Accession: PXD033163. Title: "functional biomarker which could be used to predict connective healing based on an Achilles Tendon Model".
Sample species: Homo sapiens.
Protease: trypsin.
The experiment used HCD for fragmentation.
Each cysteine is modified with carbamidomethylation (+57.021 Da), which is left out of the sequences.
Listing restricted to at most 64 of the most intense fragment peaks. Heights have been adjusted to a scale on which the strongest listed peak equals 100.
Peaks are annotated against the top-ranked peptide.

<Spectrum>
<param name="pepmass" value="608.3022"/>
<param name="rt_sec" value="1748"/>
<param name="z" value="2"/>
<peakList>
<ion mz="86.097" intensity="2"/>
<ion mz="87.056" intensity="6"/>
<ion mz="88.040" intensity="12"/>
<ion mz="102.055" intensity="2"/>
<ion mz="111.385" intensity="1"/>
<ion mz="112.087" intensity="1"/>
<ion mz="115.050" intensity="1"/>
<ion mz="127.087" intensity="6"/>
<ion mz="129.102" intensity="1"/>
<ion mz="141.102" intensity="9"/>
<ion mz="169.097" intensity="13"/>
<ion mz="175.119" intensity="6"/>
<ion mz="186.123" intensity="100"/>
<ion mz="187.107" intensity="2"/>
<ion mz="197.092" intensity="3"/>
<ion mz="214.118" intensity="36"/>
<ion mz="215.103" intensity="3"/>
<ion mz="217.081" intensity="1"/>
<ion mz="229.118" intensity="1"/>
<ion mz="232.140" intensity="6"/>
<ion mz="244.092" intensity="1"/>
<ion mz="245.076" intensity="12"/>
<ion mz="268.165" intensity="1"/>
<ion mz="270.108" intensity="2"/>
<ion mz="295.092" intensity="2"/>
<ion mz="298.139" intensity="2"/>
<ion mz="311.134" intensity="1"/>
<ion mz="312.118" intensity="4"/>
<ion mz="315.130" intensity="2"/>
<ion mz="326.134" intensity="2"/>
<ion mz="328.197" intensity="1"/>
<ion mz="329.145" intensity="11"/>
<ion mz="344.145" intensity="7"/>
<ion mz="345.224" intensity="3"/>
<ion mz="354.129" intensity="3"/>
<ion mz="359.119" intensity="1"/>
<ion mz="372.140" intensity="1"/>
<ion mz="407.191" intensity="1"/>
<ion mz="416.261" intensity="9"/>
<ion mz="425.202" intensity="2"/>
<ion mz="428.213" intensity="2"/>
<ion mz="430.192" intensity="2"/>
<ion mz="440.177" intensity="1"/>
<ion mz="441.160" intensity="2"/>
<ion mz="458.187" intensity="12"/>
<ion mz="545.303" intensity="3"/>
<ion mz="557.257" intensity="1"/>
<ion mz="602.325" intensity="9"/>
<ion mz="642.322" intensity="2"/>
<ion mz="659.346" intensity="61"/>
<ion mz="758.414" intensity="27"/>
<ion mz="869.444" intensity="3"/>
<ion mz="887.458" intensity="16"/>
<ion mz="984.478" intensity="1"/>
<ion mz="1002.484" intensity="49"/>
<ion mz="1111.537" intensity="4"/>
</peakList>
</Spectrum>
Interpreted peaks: 186.123 a2 | 659.346 y7 | 1002.484 y10 | 214.118 b2 | 758.414 y8 | 887.458 y9 | 88.040 immonium D | 458.187 b4 | 245.076 internal-DE | 329.145 b3 | 602.325 y6 | 416.261 y4 | 344.145 internal-VDE | 232.140 y2 | 87.056 a1 | 175.119 y1 | 312.118 b3-NH3 | 197.092 b2-NH3 | 869.444 y9-H2O | 215.103 internal-VD | 345.224 y3 | 545.303 y5 | 315.130 internal-GGEA | 430.192 a4 | 441.160 b4-NH3 | 326.134 internal-VDE-H2O | 102.055 immonium E | 86.097 immonium L/I | 187.107 internal-VD-CO | 642.322 y7-NH3 | 311.134 b3-H2O | 217.081 internal-DE-CO | 328.197 y3-NH3 | 112.087 immonium R-NH3 | 557.257 b5 | 244.092 internal-GGE | 229.118 internal-EV | 115.050 internal-GG | 440.177 b4-H2O
Match: NVDEVGGEALGR 99%
Modifications: none; Chemical formula: C49H82N16O20; Theoretical neutral mass: 1214.5891 Da; Precursor mass error: +0.6 ppm; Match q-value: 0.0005; Protein match: Hemoglobin subunit beta (HBB, P68871); Protein positions: 20-31; Protein's organism: Homo sapiens; Termini: one end was not made by the enzyme; Order not shown by the fragments: N1-V2